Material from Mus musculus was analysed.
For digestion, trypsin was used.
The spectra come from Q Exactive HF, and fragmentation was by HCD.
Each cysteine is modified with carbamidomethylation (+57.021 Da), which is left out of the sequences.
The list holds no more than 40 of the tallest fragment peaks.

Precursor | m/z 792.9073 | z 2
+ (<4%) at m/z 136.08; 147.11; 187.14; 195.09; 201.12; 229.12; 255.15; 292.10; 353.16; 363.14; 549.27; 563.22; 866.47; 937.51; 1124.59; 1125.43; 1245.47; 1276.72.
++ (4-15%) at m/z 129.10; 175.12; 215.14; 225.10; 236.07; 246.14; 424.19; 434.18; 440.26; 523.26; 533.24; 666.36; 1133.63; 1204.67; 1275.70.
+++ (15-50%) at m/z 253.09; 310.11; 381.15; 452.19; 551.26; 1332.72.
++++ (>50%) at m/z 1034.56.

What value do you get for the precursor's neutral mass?
That works out to 1583.800 Da: (m/z − 1.00728) × 2.

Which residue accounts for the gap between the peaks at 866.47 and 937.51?
The match is alanine (A): gap 71.04, residue mass 71.04.

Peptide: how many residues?
The peptide is 16 residues long.

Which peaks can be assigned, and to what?
175.12: y1 +R, 440.26: y4 +PAP, 666.36: y6 +PE, 866.47: y8 +SL, 937.51: y9 +A, 1034.56: y10 +P, 1133.63: y11 +V, 1204.67: y12 +A, 1275.70: y13 +A, 1332.72: y14 +G, 253.09: b2 +DH, 310.11: b3 +G, 381.15: b4 +A, 452.19: b5 +A, 551.26: b6 +V, 255.15: y2-NH3, 292.10: b3-H2O, 363.14: b4-H2O, 434.18: b5-H2O, 533.24: b6-H2O, 225.10: a2, 353.16: a4, 424.19: a5, 523.26: a6, 195.09: internal HG, 201.12: internal SL

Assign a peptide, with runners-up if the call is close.
#1 DHGAAVPASLPEPAPR [very strong, 99%]

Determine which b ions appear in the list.
b2, b3, b4, b5 and b6.

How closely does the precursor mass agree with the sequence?
-3.5 ppm, based on a calculated m/z of 792.9101.

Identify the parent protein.
Protein downstream neighbor of Son (Donson, Q9QXP4), residues 28 to 43.